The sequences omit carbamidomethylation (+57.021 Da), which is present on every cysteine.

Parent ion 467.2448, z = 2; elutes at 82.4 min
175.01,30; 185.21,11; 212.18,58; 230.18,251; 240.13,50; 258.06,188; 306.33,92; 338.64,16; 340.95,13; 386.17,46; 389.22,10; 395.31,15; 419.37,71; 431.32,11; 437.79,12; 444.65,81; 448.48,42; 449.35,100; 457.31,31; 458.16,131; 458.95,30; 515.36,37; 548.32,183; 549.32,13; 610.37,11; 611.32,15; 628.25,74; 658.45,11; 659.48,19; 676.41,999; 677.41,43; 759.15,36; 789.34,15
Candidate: GSLQELMR, probability 99%
Error: +0.1 ppm | Share of listed intensity explained: 82% | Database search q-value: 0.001 | From protein: Major ampullate spidroin 3B variant 1 (MaSp3B1, A0A8X6QY90) | Organism: Nephila pilipes
Fragment assignments: 175.01 -> y1, 230.18 -> a3, 240.13 -> b3-H2O, 258.06 -> b3, 306.33 -> y2, 386.17 -> b4, 419.37 -> y3, 458.16 -> prec-H2O(2+), 515.36 -> b5, 548.32 -> y4, 549.32 -> y4 isotope, 628.25 -> b6, 676.41 -> y5, 677.41 -> y5 isotope, 759.15 -> b7

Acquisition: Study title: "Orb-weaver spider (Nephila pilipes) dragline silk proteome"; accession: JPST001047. Species of origin: Nephila pilipes. Sample conditions: material: dragline silk. enzyme=trypsin. Recorded on LTQ Orbitrap. Fragment masses are of low resolution, good to about 0.5 m/z.